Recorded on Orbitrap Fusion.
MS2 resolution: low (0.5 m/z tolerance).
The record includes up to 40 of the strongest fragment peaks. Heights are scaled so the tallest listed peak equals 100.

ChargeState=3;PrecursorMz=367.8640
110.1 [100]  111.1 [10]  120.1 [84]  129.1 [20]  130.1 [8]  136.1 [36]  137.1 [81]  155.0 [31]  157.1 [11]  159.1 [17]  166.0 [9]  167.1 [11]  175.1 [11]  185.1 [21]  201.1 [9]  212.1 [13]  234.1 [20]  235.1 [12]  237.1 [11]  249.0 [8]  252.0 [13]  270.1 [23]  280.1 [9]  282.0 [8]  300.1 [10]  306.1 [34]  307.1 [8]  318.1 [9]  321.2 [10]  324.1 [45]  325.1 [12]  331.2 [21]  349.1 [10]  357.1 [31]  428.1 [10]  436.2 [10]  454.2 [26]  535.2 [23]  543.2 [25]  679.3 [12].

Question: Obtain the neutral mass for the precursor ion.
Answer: (m/z − 1.00728) × 3 = 1100.570 Da.

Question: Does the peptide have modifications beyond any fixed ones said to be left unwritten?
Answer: The answer is yes: a heavy SILAC label on K10.

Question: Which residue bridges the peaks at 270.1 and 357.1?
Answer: The difference is 87.0, which corresponds to serine (S), residue mass 87.0.

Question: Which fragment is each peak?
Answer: y1 +K(+8) at 155.0 | y2 +D at 270.1 | y2^2 at 136.1 | y3 +S at 357.1 | y4 +P at 454.2 | b3 +SVH at 324.1 | b5 +PN at 535.2 | y1-H2O at 137.1 | y2-H2O at 252.0 | y4-H2O at 436.2 | a2 at 159.1 | b3-H2O or y8^3 at 306.1 | Imm-H at 110.1

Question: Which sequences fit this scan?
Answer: SVHPNLPSDK(+8)
Est. probability: 99%
Lower-ranked matches: none in contention

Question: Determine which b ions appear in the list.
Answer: b3 and b5.